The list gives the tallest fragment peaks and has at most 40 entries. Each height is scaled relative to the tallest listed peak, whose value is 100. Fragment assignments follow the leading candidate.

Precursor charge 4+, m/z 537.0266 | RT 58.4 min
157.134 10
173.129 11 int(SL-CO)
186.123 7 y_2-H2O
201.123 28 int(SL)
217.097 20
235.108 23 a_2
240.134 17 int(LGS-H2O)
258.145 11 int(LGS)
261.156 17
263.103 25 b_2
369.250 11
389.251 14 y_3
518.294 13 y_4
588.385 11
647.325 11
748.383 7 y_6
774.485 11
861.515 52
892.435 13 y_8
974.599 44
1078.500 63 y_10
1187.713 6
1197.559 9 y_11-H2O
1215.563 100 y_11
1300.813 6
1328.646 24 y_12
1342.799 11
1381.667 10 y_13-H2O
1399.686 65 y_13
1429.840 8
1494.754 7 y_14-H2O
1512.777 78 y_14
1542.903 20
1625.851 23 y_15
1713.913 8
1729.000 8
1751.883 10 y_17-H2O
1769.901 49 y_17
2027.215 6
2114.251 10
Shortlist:
* FDLGSLLALHGEGSTEEK(cam)GK	outside chance
* FDLGSLLALHGEGSTEEKGK(cam)	outside chance
The doubt is over which residue is modified.

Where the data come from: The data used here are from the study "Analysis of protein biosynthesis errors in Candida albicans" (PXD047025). The sample derives from Candida albicans. Sample conditions: strain: T0; genotype: wild type; material: cells; medium: YPD; time: exponential phase (OD 1.0-1.5). Cleaved with trypsin. Analysis was carried out on Q Exactive.